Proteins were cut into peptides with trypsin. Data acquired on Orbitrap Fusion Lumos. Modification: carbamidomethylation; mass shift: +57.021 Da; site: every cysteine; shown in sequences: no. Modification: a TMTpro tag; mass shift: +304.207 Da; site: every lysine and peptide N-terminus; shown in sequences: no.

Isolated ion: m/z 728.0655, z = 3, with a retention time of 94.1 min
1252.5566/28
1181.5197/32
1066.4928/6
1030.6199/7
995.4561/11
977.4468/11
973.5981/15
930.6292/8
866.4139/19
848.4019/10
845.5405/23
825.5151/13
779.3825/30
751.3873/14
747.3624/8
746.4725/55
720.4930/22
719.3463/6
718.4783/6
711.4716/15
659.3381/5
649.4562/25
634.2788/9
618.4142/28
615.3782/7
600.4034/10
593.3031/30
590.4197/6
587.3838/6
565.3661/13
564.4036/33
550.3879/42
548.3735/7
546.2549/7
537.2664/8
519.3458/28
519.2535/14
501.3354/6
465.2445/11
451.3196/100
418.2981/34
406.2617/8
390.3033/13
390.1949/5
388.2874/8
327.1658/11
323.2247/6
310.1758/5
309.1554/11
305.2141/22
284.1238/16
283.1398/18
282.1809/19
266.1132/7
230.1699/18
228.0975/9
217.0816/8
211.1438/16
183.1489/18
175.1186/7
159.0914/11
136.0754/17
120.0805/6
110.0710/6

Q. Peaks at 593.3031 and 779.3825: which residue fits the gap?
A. That is a gap of 186.0794, so it matches tryptophan (W) (residue mass 186.0793).

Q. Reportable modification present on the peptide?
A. None to report.

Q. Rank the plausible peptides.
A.
1. CQWSEADAPLAVVK, high, 99%

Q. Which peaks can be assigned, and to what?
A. 159.0914 imm W | 183.1489 int PL-CO | 211.1438 int PL | 217.0816 int SE | 282.1809 int APL | 284.1238 int DAP | 305.2141 tag ion | 451.3196 y_1 | 465.2445 b_1 | 501.3354 y_7²⁺ | 550.3879 y_2 | 593.3031 b_2 | 649.4562 y_3 | 720.4930 y_4 | 751.3873 a_3 | 779.3825 b_3 | 848.4019 b_4-H2O | 866.4139 b_4 | 930.6292 y_6 | 977.4468 b_5-H2O | 995.4561 b_5 | 1066.4928 b_6 | 1181.5197 b_7 | 1252.5566 b_8